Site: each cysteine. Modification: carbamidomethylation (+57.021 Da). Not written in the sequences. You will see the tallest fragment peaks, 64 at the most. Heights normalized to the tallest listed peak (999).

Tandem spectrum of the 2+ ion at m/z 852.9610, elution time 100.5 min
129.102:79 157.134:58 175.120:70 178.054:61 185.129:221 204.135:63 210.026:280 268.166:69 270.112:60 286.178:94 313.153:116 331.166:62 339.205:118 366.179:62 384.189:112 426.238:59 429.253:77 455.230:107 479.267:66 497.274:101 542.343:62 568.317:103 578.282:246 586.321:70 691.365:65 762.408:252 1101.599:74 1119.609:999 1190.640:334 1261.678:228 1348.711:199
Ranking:
1. IATASAAPFIAITGTN(deam)GK	95%
Modified residues: deamidation on N16
Chemical formula: C76H125N19O25
Precursor error: -1.1 ppm
Matched intensity: 77%
Bonds covered: 10 of 17
Observed mass: 1703.907 Da
Ion assignments:
129.102 y1-H2O
157.134 a2
185.129 b2
204.135 y2
268.166 b3-H2O
286.178 b3
339.205 b4-H2O
426.238 b5-H2O
429.253 int APFI
497.274 b6-H2O
568.317 b7-H2O
578.282 y6
586.321 b7
691.365 y7
762.408 y8
1101.599 y11-H2O
1119.609 y11
1190.640 y12
1261.678 y13
1348.711 y14

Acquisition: Peptides were generated by digestion with trypsin. Acquisition was done on Q Exactive.